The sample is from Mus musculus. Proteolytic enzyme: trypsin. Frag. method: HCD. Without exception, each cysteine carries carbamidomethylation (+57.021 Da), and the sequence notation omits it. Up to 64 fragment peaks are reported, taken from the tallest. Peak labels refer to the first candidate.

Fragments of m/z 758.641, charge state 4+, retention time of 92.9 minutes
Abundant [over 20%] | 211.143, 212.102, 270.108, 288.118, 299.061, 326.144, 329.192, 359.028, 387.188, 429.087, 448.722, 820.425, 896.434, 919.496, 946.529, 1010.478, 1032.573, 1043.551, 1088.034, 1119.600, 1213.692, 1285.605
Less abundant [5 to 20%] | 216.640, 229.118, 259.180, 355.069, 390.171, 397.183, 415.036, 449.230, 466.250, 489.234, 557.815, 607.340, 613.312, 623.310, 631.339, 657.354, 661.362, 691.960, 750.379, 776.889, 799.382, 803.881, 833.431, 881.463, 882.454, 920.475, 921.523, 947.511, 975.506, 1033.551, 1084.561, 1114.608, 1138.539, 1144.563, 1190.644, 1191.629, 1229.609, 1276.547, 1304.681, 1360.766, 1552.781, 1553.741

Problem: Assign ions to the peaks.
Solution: 329.192 y3 +PGR, 466.250 y4 +H, 613.312 y5 +F, 799.382 y7 +GE, 896.434 y8 +P, 448.722 y8++, 1010.478 y9 +N, 1138.539 y10 +Q, 1285.605 y11 +F, 1552.781 y14 +PAV, 776.889 y14++, 1088.034 y20++, 1144.563 y21++ +I, 833.431 y23+++ +PL, 882.454 y24+++ +F, 288.118 b3 +GTE, 387.188 b4 +V, 1114.608 b11, 947.511 b18++, 449.230 y4-NH3, 270.108 b3-H2O, 211.143 internal-PL, 212.102 internal-NP, 229.118 internal-EV, 397.183 internal-QNPG

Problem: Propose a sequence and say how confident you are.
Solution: GTEVFPLIGSILHDPAVFQNPGEFHPGR (confidence 0.99)

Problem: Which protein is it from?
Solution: Cytochrome P450 2S1 (Cyp2s1, Q9DBX6), residues 390 to 417.

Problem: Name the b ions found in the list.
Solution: b3, b4, b11 and b18.

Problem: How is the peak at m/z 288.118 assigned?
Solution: m/z: 288.118 | Ion: b3 | Description: the first 3 residues (GTE), charge 1+